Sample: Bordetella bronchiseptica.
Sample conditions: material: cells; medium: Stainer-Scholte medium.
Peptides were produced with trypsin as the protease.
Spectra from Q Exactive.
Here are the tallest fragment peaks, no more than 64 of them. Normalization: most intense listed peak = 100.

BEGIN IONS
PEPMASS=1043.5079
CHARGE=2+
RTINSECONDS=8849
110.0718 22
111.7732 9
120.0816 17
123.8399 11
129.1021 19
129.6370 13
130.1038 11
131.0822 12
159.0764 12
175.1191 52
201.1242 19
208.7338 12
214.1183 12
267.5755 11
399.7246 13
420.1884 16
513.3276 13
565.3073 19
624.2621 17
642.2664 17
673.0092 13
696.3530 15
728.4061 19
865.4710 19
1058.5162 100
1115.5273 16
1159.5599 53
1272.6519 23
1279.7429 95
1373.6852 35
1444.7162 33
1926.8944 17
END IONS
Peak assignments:
175.1191 → y1 +R
565.3073 → y4 +LYN
696.3530 → y5 +M
1058.5162 → y8 +PQH
1159.5599 → y9 +T
1272.6519 → y10 +I
1373.6852 → y11 +T
1444.7162 → y12 +A
642.2664 → b7
624.2621 → b7-H2O
159.0764 → a2
110.0718 → imm H
Peptide call: DAEGPTAATITPQHMLYNR
Confidence in the match: 90%
Modified residues: none; Monoisotopic mass: 2084.9949 Da; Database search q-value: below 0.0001; Source protein: Dihydroorotase (pyrC_1, A0ABR4RA42); Position in protein: 196-214